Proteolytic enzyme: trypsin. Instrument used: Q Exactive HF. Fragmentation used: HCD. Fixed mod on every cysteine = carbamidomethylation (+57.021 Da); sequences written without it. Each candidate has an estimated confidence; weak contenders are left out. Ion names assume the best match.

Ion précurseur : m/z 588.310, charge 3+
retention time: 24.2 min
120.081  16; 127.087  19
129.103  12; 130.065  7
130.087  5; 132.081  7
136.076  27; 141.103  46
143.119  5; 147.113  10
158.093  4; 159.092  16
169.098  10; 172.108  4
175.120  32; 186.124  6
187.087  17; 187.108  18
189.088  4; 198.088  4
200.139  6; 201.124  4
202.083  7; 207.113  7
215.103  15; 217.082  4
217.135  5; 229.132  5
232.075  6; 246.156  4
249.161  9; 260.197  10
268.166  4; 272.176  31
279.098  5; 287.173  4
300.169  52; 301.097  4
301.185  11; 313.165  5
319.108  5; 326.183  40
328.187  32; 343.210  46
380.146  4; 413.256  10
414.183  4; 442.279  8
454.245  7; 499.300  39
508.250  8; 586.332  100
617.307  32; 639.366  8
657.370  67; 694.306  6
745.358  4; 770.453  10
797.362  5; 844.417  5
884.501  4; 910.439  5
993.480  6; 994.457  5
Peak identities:
mz,ion
175.120,y1 +R
246.156,y2 +A
343.210,y3 +P
172.108,y3++
442.279,y4 +V
499.300,y5 +G
586.332,y6 +S
657.370,y7 +A
770.453,y8 +L
884.501,y9 +N
300.169,b2 +LW
413.256,b3 +I
158.093,y1-NH3
229.132,y2-NH3
326.183,y3-NH3
272.176,a2
141.103,int PA-CO
169.098,int PA
189.088,int TS
202.083,int SN
217.082,int S(+27.99)T
268.166,int VPA
279.098,int YS(+27.99)
380.146,int YS(+27.99)T
136.076,imm. Y
159.092,imm. W
Call: LWIYS(+27.99)TSNLASGVPAR, probability 0.35; else LWIYSTS(+27.99)NLASGVPAR, probability 0.35; else LWIYST(+27.99)SNLASGVPAR, probability 0.15
Too few site-determining ions to place the modification firmly.
Observed mass: 1761.908 Da